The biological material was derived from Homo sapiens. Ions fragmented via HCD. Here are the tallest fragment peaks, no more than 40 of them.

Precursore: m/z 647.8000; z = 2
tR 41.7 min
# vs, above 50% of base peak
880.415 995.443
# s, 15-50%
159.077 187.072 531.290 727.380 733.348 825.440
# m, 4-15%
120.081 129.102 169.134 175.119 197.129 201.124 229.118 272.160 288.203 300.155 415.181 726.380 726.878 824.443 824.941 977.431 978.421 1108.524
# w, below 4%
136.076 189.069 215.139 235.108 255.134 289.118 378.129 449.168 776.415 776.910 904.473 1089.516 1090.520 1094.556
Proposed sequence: DAIDFSDNEIR, probability 99%
PTMs: none
Molecular formula: C54H83N15O22
Calculated mass: 1293.5837 Da
Cleavages seen: 7 of 10
Protein: U2 small nuclear ribonucleoprotein A' (SNRPA1, P09661)
Residues: 45-55
Neutral mass: 1293.585 Da
Fragment ions:
m/z 120.081: F immonium
m/z 159.077: a2
m/z 175.119: y1
m/z 187.072: b2
m/z 201.124: int(ID-CO)
m/z 229.118: int(ID)
m/z 235.108: int(FS)
m/z 272.160: a3
m/z 288.203: y2
m/z 300.155: b3
m/z 415.181: b4
m/z 531.290: y4
m/z 733.348: y6
m/z 880.415: y7
m/z 977.431: y8-H2O
m/z 978.421: y8-NH3
m/z 995.443: y8
m/z 1090.520: y9-H2O
m/z 1108.524: y9